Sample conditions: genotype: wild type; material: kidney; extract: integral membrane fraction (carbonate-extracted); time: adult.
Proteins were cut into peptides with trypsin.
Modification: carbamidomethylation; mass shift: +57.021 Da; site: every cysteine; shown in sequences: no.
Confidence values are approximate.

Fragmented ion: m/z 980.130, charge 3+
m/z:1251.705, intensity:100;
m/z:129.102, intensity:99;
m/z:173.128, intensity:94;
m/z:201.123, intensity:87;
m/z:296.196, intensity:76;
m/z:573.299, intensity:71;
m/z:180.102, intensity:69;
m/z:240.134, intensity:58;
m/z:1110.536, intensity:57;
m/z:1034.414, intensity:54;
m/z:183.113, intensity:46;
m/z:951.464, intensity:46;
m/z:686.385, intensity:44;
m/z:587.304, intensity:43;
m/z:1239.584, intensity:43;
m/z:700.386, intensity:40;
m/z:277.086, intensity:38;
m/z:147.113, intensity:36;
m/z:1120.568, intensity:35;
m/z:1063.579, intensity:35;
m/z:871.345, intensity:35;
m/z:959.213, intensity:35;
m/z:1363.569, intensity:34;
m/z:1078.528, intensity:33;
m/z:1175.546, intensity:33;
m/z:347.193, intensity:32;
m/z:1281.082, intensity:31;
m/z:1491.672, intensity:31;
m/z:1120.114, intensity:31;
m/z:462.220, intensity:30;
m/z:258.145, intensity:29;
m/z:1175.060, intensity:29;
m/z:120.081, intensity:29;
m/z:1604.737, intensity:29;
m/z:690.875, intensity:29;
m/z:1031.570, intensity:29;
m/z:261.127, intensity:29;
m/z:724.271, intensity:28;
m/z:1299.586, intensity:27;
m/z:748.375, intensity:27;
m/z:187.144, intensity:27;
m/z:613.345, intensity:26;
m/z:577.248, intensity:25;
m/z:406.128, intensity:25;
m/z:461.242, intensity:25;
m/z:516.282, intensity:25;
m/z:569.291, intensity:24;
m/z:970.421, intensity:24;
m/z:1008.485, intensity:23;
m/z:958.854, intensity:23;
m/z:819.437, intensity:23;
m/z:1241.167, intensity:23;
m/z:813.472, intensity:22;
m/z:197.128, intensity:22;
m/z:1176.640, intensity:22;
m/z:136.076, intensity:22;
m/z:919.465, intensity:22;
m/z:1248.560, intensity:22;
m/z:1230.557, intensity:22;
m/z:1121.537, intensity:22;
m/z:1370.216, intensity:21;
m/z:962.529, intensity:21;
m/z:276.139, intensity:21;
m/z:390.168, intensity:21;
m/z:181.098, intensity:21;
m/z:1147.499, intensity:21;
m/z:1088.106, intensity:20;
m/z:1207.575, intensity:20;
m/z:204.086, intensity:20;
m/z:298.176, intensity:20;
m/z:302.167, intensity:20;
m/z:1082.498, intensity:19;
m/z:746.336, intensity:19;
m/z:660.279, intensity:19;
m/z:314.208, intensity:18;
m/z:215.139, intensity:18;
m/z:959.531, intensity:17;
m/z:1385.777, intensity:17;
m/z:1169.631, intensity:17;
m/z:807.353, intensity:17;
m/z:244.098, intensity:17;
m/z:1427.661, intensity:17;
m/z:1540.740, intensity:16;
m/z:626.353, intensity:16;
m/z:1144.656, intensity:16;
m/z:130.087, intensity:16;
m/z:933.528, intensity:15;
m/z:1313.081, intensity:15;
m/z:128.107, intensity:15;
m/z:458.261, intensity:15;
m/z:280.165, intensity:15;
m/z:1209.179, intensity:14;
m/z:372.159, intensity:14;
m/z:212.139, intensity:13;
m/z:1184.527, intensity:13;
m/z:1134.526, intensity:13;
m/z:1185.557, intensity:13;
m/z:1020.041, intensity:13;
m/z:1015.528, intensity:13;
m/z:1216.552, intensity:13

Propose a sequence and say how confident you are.
1. VTLM(ox)EEGFNPTVIKDTLYFM(ox)DDAEK 99%

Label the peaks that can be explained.
120.081: imm(F), 129.102: y1-H2O, 130.087: y1-NH3, 136.076: imm(Y), 147.113: y1, 173.128: a2, 183.113: b2-H2O, 201.123: b2, 258.145: y2-H2O, 280.165: internal-PTV-H2O, 296.196: b3-H2O, 298.176: internal-PTV, 314.208: b3, 347.193: y3, 372.159: internal-LM(ox)E-H2O, 390.168: internal-LM(ox)E, 406.128: internal-M(ox)EE, 461.242: b4, 462.220: y4, 577.248: y5, 660.279: y6-CH4SO, 746.336: y12 2+, 807.353: y7-CH4SO, 871.345: y7, 919.465: y16-CH4SO 2+, 951.464: y16 2+, 970.421: y8-CH4SO, 1008.485: y17 2+, 1034.414: y8, 1078.528: y19-CH4SO 2+, 1110.536: y19 2+, 1134.526: b10, 1147.499: y9, 1175.060: y20 2+, 1207.575: y21-CH4SO 2+, 1239.584: y21 2+, 1248.560: y10, 1313.081: y22 2+, 1363.569: y11, 1427.661: y12-CH4SO, 1491.672: y12, 1604.737: y13
Further peaks fit a co-eluting peptide: TVEKEILSDINGIM(ox)KPGLNAILGPTGGGK/3 at m/z 980.20, with 458.261: b4, 573.299: y7, 587.304: b5, 686.385: y8, 700.386: b6, 813.472: b7, 1015.528: b9, 1251.705: y14